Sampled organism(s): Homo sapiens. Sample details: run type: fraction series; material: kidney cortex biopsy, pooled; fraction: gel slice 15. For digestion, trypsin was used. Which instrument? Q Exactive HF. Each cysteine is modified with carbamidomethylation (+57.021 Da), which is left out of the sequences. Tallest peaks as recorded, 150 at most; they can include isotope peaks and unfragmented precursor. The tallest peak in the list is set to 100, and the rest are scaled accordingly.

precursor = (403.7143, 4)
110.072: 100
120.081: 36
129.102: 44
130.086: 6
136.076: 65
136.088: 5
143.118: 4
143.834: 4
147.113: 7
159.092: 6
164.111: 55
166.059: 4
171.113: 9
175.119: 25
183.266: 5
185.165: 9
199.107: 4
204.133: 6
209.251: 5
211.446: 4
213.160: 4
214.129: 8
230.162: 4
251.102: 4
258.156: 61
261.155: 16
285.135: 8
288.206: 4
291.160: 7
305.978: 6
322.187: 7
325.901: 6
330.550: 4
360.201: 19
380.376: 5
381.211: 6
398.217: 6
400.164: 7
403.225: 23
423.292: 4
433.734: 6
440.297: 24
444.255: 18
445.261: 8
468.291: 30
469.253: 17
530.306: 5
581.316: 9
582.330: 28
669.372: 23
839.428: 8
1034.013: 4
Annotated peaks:
y1 147.11
y2 204.13
y3 261.16
y4 398.22
y5 469.25
y6 582.33
y7++ 360.20
y8++ 433.73
b2 258.16
b4 468.29
y1-H2O 129.10
y1-NH3 130.09
a2 230.16
a4 440.30
int TP-CO 171.11
int TP 199.11
int FH 285.14
int HLA 322.19
int DFH 400.16
imm(H) 110.07
imm(F) 120.08
imm(Y) 136.08
Candidate: RTPLYDFHLAHGGK [high, 99%]
Modifications: none; Precursor mass error: -2.3 ppm; Cleavages seen: 10 of 13; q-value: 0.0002; From protein: Aminomethyltransferase, mitochondrial (AMT, P48728); Order taken from the database: R1-T2, P3-L4, Y5-D6